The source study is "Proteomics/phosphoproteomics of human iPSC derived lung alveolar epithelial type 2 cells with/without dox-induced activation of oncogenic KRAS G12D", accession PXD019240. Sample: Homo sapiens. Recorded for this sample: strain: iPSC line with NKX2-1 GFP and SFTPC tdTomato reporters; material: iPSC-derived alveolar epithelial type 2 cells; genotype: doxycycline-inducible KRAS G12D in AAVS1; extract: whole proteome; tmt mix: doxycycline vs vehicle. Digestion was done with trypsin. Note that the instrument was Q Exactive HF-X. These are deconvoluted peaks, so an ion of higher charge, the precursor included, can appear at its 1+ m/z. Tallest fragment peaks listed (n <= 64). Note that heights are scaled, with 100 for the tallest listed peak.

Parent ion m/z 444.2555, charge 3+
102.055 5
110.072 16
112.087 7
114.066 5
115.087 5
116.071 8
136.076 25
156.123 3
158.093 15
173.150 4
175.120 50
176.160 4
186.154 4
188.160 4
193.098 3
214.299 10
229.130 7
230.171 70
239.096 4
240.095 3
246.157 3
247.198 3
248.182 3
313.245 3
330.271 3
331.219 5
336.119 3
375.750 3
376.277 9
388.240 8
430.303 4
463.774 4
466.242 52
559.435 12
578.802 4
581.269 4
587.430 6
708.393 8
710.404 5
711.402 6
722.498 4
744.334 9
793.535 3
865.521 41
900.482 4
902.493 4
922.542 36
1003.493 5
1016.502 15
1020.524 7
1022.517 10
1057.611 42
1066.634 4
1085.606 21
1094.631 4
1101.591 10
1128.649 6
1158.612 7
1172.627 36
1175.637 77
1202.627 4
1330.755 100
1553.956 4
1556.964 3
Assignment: (tmt)-K(tmt)YDGYAR
Assignment confidence: very strong
Could also be: none
Modified residues: a TMT 6/10/11-plex tag on the N-terminus and a TMT 6/10/11-plex tag on K1
Calculated mass: 1329.7447 Da
Share of listed intensity explained: 60%
Protein: Unconventional myosin-Ie (MYO1E, Q12965)
Stretches of unproven order: none
Identified fragments: precursor (1330.76); whole tag (230.17); y4 (466.24); y1 (175.12); a5 (1057.61); b3 (865.52); b4 (922.54); Imm-Y (136.08); b5 (1085.61); y1-NH3 (158.09); a1 (559.44); y6 (744.33); Imm-R-NH3 (112.09); y2-NH3 (229.13); b1 (587.43); a2 (722.50); y5 (581.27); y2 (246.16); b2^2+ (375.75); internal YDG (336.12)